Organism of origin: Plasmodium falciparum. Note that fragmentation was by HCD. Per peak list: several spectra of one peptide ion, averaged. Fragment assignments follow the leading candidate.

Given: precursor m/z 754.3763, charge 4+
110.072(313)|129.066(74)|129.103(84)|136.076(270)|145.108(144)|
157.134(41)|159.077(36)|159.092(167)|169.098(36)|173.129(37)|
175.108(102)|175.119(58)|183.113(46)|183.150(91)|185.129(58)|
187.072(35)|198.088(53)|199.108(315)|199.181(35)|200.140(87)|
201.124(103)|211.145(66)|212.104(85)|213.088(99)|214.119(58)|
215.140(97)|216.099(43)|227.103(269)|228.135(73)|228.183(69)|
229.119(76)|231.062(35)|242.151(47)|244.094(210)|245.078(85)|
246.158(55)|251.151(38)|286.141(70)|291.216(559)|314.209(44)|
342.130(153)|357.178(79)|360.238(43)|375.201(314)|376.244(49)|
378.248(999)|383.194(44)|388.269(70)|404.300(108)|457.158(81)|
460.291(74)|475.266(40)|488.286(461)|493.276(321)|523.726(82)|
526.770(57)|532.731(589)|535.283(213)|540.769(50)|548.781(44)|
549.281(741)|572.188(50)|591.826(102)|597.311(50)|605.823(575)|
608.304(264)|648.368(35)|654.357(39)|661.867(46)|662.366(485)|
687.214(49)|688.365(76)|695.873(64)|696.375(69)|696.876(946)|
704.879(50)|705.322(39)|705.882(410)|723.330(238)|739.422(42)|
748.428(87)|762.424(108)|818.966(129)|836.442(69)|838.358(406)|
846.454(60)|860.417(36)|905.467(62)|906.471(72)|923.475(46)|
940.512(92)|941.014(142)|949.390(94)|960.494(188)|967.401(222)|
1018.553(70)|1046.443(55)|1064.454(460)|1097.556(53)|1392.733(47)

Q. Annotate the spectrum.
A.
y1: 291.216
y2: 378.248
y3: 493.276
y4: 608.304
y5: 723.330
y6: 838.358
y7: 967.401
y8: 1064.454
y8^2: 532.731
b1: 246.158
b2: 375.201
b3: 488.286
b6: 846.454
b7: 960.494
b8: 1097.556
b8^2: 549.281
b9^2: 605.823
b10^2: 662.366
b11^2: 705.882
b12^2: 762.424
b13^2: 818.966
b16^2: 940.512
y2-H2O: 360.238
y3-H2O: 475.266
y5-H2O: 705.322
y7-H2O: 949.390
y8-H2O: 1046.443
y8-H2O^2: 523.726
b8-NH3^2: 540.769
b9-NH3^2: 597.311
b11-H2O: 1392.733
b11-H2O^2: 696.876
a3: 460.291
internal AG: 129.066
internal IA-CO: 157.134
internal DA-CO: 159.077
internal AP: 169.098
internal LS-CO: 173.129
internal LS-H2O: 183.113
internal IP-CO: 183.150
internal IA: 185.129
internal DA: 187.072
internal PE-CO: 199.108
internal LS: 201.124
internal IP: 211.145
internal PN: 212.104
internal PE: 227.103
internal DD: 231.062
internal IAG: 242.151
internal AGD: 244.094
internal ED: 245.078
internal HL: 251.151
internal LLS: 314.209
internal PED: 342.130
internal IAGD: 357.178
internal PEDD: 457.158
internal PEDDD: 572.188
internal PEDDDD: 687.214
imm(H): 110.072
cleaved tag: 145.108
b16^2+i: 941.014

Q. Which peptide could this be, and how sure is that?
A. [iTRAQ4plex]-TEIPNFNHLLSIIAGDAPEDDDDSK[iTRAQ4plex] (confidence 99%)